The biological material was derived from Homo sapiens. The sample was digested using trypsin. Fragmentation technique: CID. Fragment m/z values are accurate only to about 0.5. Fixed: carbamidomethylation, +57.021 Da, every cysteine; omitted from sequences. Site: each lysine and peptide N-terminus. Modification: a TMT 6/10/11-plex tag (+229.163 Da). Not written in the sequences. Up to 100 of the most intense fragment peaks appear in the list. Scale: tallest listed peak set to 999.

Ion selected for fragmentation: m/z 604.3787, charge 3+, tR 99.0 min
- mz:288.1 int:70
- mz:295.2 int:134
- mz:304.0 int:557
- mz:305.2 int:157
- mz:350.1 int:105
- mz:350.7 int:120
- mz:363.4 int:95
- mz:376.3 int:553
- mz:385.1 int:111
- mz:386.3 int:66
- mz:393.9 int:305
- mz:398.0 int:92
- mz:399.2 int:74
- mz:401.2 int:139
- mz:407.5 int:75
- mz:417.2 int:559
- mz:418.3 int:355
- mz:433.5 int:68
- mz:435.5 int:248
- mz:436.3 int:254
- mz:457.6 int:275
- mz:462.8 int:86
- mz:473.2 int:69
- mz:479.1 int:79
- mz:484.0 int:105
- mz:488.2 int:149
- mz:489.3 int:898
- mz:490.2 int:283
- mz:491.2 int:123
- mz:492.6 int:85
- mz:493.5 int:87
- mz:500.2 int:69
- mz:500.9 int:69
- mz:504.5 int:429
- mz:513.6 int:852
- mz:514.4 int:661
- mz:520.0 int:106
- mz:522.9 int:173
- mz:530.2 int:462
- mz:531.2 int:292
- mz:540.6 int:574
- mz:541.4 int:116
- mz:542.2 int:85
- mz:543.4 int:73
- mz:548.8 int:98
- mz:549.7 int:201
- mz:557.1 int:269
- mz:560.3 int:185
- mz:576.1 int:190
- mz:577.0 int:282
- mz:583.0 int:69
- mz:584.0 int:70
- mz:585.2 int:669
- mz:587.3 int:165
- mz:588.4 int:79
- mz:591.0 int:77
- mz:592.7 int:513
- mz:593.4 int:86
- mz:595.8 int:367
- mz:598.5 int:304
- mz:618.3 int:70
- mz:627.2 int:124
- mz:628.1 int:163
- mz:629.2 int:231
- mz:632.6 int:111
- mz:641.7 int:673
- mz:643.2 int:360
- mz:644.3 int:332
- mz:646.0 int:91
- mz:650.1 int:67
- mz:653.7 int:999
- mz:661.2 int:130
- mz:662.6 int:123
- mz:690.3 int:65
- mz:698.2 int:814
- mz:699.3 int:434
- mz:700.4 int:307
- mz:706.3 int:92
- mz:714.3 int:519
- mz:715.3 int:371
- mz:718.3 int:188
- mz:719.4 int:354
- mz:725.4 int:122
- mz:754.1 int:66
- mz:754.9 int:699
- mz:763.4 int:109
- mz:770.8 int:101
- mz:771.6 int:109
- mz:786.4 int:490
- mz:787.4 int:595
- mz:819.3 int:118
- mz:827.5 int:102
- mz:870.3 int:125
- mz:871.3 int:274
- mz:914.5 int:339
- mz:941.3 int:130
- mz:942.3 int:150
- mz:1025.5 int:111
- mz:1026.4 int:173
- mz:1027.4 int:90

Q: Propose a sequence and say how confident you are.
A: LLTAASPTIALLLER (prob. 0.99)

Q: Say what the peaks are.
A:
304.0  y2
417.2  y3
513.6  y9++
530.2  y4
585.2  b10++
592.7  y11++
598.5  precursor-H2O+++
641.7  b11++
643.2  y5
698.2  b12++
714.3  y6
754.9  b13++
786.4  b6
827.5  y7
1025.5  y9

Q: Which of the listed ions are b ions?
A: b6, b10, b11, b12 and b13.

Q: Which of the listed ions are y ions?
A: y2, y3, y4, y5, y6, y7, y9 and y11.